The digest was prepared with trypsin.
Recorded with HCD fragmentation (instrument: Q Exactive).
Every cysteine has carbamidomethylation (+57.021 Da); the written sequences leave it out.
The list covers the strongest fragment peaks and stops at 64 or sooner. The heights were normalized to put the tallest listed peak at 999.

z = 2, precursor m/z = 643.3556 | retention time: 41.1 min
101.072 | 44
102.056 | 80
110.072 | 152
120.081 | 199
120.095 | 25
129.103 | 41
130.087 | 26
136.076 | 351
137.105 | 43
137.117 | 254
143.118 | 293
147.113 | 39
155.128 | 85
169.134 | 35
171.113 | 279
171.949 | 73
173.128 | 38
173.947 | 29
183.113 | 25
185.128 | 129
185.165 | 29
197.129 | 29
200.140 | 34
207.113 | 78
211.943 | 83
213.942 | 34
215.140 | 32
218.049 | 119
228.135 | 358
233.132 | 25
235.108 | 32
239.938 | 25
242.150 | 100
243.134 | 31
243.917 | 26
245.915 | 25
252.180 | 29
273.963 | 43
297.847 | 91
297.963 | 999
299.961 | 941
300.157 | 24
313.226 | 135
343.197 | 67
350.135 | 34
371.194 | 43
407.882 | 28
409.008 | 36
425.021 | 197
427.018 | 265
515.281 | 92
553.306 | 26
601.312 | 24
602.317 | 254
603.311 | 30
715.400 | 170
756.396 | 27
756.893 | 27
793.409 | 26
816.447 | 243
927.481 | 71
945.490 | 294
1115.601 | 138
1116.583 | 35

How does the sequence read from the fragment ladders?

Precursor at m/z 643.3556 and 2+, hence neutral mass 1284.697 Da.

y series read C-terminus first; origin at water plus a proton (19.018):
y1 185.128: +166.110 = R(+10.01)
y2 242.150: +57.022 = G
y3 343.197: +101.047 = T
y5 515.281: +172.084 = a gap (could be A + T, in either order)
y6 602.317: +87.036 = S
y7 715.400: +113.083 = L/I
y8 816.447: +101.047 = T
y9 945.490: +129.043 = E
y11 1115.601: +170.111 = a gap (could be A + V, or G + L/I, in either order)
Subtract the last y ion from the whole peptide (MH+): 170.10 = a gap (could be A + V, or G + L/I, in either order)

The b ions, taken from the N-terminus, build up from a proton (1.007):
b2 171.113: +170.106 = a gap (could be A + V, or G + L/I, in either order)
b3 228.135: +57.022 = G

Between the cleavages of b 228.135 and y 945.490, by the precursor mass: 113.09 = L/I

So far the sequence reads (170.106 Da)GLETLS(172.084 Da)TGR[Label:13C(6)15N(4)], with masses in place of the unread parts. Mass does not tell L from I, so L stands for either.

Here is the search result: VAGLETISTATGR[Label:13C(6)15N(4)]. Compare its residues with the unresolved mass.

170.106 = VA (calculated 170.106)
172.084 = TA (calculated 172.085)
Peptide mass: 1284.691 Da (calculated).

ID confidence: 0.99
Annotated peaks: 102.056 = imm. E, 143.118 = a2, 171.113 = b2, 185.128 = y1, 200.140 = a3, 228.135 = b3, 242.150 = y2, 300.157 = internal GLE, 343.197 = y3, 371.194 = internal AGLE, 515.281 = y5, 602.317 = y6, 715.400 = y7, 816.447 = y8, 927.481 = y9-H2O, 945.490 = y9, 1115.601 = y11